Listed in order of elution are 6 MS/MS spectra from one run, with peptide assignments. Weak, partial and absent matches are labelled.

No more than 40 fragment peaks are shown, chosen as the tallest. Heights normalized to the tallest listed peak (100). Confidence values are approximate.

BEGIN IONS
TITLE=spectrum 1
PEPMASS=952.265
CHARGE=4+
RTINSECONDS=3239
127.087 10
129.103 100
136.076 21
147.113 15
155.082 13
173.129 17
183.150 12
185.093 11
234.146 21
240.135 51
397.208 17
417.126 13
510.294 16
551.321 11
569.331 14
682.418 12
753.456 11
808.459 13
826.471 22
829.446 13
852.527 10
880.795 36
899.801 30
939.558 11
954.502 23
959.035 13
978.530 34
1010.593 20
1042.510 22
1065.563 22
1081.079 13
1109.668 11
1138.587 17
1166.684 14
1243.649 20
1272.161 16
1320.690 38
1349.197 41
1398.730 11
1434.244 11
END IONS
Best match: EKPSIGSIIAVGPGPIDEEGNRKPLSVSPGNTVLYSK
Estimated confidence: possible
Annotated peaks: y1-18 at 129.103, imm(Y) at 136.076, y1 at 147.113, y2 at 234.146, b2-18 at 240.135, y3 at 397.208, y4 at 510.294, y18^2 at 959.035, y9 at 978.530, y10 at 1065.563

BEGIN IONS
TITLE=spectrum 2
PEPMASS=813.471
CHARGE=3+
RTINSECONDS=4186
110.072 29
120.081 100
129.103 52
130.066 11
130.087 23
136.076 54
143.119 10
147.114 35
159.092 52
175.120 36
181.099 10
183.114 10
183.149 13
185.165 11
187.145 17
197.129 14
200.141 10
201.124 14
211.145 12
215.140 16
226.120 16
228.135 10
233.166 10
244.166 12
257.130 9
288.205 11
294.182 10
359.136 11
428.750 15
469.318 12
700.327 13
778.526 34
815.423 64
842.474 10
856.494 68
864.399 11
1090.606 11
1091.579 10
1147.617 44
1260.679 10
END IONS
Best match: KLNLPVLPTTTIGSFPQTLELR
Estimated confidence: probable
Molecular formula: C112H188N28O32; Calculated monoisotopic mass: 2437.3944 Da; Matched intensity: 36%; Bonds covered: 7 of 21; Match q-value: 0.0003; Residues the ladder does not order: K1-L4, P5-L7, P8-I12, S14-F15, P16-E20
Annotated peaks: imm(F) at 120.081, y1 at 175.120, y2 at 288.205, y7^2 at 428.750, b4 at 469.318, b7 at 778.526, y7 at 856.494, y9 at 1090.606, y10 at 1147.617

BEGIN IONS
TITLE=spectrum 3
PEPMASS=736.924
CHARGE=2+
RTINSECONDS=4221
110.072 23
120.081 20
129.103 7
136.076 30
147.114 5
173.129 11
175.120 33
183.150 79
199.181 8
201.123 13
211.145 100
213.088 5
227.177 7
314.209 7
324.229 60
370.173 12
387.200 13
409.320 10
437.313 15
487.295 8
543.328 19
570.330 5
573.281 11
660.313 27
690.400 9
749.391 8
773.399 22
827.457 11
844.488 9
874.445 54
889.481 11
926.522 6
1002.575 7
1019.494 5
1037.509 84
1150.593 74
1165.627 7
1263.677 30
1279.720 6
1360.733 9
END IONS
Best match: TVLIMELINDIAK
Estimated confidence: probable
Molecular formula: C66H117N15O20S; Calculated monoisotopic mass: 1471.8320 Da; Matched intensity: 5%; Bonds covered: 3 of 12; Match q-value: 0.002; From protein: H(+)-transporting two-sector ATPase (A0A3B6GXH5); Residues the ladder does not order: T1-V2, I4-A12
Annotated peaks: y1-18 at 129.103, y1 at 147.114, a2 at 173.129, b2 at 201.123, b3 at 314.209
Probably co-isolated: LRLDYLDLYLVHFPVATR (3+), giving y1 at 175.120, y5 at 543.328, y7 at 827.457, b7 at 889.481, y8 at 926.522, b9 at 1165.627

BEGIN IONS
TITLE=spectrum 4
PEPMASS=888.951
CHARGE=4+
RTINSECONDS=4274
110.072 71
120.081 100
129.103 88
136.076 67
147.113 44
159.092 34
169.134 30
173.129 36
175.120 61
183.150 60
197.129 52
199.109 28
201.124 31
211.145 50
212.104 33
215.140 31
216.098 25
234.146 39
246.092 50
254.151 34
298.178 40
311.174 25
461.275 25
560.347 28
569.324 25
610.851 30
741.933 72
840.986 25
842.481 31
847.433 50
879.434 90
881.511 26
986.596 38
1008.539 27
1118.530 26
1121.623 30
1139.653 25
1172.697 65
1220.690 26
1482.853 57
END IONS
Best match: MNPLVSVLHLYDVVNTPGVTADVSHM[Oxidation]DTSAVVR
Estimated confidence: possible
Annotated peaks: imm(H) at 110.072, imm(Y) at 136.076, y1 at 175.120, b2 at 246.092, int. PGV at 254.151, y17-64^2 at 847.433, y17^2 at 879.434, y10 at 1118.530

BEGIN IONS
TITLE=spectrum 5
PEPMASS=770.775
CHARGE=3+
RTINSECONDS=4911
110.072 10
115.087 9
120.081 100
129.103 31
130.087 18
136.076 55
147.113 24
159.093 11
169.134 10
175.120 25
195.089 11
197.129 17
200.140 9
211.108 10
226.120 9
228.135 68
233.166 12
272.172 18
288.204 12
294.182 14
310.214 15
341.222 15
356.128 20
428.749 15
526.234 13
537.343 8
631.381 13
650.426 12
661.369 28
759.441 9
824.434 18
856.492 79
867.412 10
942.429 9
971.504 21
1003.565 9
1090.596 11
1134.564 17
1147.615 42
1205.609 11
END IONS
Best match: LNLPVLPTTTIGSFPQTLELR
Estimated confidence: confident
Molecular formula: C106H176N26O31; Calculated monoisotopic mass: 2309.2995 Da; Matched intensity: 57%; Bonds covered: 12 of 20; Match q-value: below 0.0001; Residues the ladder does not order: L1-N2, P4-V5, P7-I11, T17-E19
Annotated peaks: imm(F) at 120.081, int. PV-28 at 169.134, y1 at 175.120, int. PV at 197.129, a2 at 200.140, b2-17 at 211.108, int. PQ at 226.120, b2 at 228.135, y2 at 288.204, int. LPV at 310.214, b3 at 341.222, y7^2 at 428.749, b5 at 537.343, y5 at 631.381, b6 at 650.426, y6 at 759.441, y7 at 856.492, y8 at 1003.565, y9 at 1090.596, y10 at 1147.615

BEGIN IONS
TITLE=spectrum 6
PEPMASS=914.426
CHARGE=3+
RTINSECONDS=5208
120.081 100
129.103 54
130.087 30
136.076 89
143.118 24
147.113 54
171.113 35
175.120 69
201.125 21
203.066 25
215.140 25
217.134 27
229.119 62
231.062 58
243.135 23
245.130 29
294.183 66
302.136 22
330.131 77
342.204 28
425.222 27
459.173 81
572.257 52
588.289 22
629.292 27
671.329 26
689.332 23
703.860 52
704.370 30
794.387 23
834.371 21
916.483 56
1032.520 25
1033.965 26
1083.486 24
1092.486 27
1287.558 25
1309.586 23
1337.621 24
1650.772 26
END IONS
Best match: DDVELVAVNDPFISVEYM[Oxidation]TYMFK
Estimated confidence: probable
Molecular formula: C125H185N25O40S2; Calculated monoisotopic mass: 2740.2652 Da; Matched intensity: 69%; Bonds covered: 10 of 22; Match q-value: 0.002; Residues the ladder does not order: A7-M18
Annotated peaks: imm(F) at 120.081, y1-18 at 129.103, y1-17 at 130.087, imm(Y) at 136.076, int. VA-28 at 143.118, y1 at 147.113, int. VA at 171.113, int. IS at 201.125, a2 at 203.066, int. EL-28 at 215.140, int. PF-28 at 217.134, int. VE at 229.119, b2 at 231.062, int. EL at 243.135, int. PF at 245.130, y2 at 294.183, a3 at 302.136, b3 at 330.131, int. VEL at 342.204, y3 at 425.222, b4 at 459.173, b5 at 572.257, y4 at 588.289, b6 at 671.329, y5 at 689.332

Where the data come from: Proteolysis: trypsin. MS2 fragmentation method: HCD.